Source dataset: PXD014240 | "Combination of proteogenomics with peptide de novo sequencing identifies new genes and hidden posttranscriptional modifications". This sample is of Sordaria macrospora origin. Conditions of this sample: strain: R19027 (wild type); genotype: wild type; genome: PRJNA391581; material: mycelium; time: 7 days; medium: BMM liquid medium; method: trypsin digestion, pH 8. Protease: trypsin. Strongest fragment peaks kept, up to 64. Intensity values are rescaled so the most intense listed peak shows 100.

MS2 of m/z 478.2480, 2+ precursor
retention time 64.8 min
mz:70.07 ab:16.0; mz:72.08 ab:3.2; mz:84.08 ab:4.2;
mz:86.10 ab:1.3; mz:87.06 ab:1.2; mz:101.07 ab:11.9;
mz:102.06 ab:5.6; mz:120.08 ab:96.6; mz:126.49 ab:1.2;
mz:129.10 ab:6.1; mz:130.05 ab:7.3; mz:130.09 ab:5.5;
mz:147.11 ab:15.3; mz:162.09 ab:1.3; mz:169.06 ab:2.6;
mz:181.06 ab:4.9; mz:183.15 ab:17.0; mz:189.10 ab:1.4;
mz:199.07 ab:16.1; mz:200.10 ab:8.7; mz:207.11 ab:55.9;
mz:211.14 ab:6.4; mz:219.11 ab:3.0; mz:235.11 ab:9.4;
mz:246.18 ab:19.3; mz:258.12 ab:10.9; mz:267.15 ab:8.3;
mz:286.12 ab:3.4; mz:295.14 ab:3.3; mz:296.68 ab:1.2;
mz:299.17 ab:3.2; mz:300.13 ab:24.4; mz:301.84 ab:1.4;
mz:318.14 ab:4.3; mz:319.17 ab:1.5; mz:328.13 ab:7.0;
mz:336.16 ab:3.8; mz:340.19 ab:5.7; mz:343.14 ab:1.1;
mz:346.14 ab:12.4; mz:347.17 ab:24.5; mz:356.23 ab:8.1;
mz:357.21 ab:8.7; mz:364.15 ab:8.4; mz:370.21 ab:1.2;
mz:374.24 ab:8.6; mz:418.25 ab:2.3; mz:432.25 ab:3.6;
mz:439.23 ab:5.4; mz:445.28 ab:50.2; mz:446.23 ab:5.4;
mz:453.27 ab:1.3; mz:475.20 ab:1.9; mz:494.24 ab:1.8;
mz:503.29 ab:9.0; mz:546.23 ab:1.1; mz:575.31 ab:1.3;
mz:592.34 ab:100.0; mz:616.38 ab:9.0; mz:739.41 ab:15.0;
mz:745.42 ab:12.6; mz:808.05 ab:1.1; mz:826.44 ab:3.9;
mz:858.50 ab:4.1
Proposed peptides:
#1 [Acetyl]-SSFFAQVK (very strong)
Mods: acetylation on the N-terminus
Calculated mass: 954.4811 Da
Backbone bonds with an ion: 7 of 7
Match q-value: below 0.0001
Protein match: Probable endonuclease LCL3 (SMACR_05033, A0A8S9A2R0)
Location: 2-9
Species: Sordaria macrospora
Observed mass: 954.481 Da
Annotation: V immonium = 72.08; K-NH3 immonium = 84.08; Q immonium = 101.07; a1 = 102.06; F immonium = 120.08; y1-H2O = 129.10; b1 = 130.05; y1-NH3 = 130.09; y1 = 147.11; b2-H2O = 199.07; int(AQ) = 200.10; int(SF-CO) = 207.11; int(FA) = 219.11; int(SF) = 235.11; y2 = 246.18; int(FF-CO) = 267.15; int(FF) = 295.14; y5++ = 296.68; int(AQV) = 299.17; a3 = 336.16; b3-H2O = 346.14; int(FAQ) = 347.17; y3-H2O = 356.23; y3-NH3 = 357.21; b3 = 364.15; y6++ = 370.21; y3 = 374.24; y4 = 445.28; int(FFAQ) = 494.24; y5-NH3 = 575.31; y5 = 592.34; y6 = 739.41; y7 = 826.44